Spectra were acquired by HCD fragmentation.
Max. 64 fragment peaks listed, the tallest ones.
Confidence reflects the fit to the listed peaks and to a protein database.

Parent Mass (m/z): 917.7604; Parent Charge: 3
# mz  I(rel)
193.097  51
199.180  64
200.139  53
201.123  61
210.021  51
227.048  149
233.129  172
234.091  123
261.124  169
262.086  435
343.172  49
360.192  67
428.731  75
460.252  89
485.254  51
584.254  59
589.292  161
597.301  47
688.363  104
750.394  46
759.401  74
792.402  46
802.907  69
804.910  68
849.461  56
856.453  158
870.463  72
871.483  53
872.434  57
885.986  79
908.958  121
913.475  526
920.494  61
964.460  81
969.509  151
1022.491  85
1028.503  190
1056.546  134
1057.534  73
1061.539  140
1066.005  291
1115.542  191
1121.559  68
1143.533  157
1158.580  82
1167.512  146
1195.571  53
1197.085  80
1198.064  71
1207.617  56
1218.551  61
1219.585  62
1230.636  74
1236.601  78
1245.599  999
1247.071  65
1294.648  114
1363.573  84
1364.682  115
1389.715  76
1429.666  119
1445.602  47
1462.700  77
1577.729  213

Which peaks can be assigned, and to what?
  233.13 PY-CO internal
  234.09 a(2)
  261.12 PY internal
  262.09 b(2)
  360.19 PYV internal
  428.73 y(8)++
  460.25 y(4)
  589.29 y(5)
  688.36 y(6)
  750.39 PYVSFR internal
  759.40 y(7)
  856.45 y(8)
  913.48 y(9)
  1022.49 y(19)++
  1028.50 y(10)
  1066.01 y(20)++
  1115.54 y(21)++
  1143.53 y(11)
  1236.60 y(23)-H2O++
  1245.60 y(23)++
  1429.67 y(14)

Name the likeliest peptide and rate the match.
1. TC(+57.02)PYVSFRVPDASQDDGPAVERPST (confident)

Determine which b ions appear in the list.
b2.

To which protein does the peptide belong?
Prostaglandin G/H synthase 1 (PTGS1, P23219), residues 573 to 597.

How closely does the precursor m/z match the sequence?
Against the calculated m/z of 917.7608, the error is -0.4 ppm.

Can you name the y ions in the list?
y4, y5, y6, y7, y8, y9, y10, y11, y14, y19, y20, y21 and y23.